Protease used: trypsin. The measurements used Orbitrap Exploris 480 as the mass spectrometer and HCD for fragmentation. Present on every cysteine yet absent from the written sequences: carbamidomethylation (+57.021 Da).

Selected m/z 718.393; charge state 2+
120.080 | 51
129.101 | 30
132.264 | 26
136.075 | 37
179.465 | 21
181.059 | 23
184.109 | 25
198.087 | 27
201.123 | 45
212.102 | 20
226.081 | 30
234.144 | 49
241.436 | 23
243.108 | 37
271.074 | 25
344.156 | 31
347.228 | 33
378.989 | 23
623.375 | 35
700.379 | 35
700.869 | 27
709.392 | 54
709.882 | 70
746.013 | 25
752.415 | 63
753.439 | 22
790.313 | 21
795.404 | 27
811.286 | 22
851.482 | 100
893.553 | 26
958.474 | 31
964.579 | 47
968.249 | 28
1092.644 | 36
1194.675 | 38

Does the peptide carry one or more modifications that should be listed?
Modifications to report: none.

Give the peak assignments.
{"y2": 234.144, "y3": 347.228, "y5": 623.375, "y6": 752.415, "y7": 851.482, "y8": 964.579, "b2": 243.108, "b3": 344.156, "y1-H2O": 129.101, "b2-NH3": 226.081, "b7-H2O": 795.404, "b8-H2O": 958.474, "prec-H2O 2+": 709.392, "prec-NH3 2+": 709.882, "int(LS)": 201.123, "immonium Y": 136.075}

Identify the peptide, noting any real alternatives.
QNTQIVEYLLSK - very strong

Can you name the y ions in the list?
y2, y3, y5, y6, y7 and y8.

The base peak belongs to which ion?
m/z 851.482 = y7; the last 7 residues (VEYLLSK), charge 1+.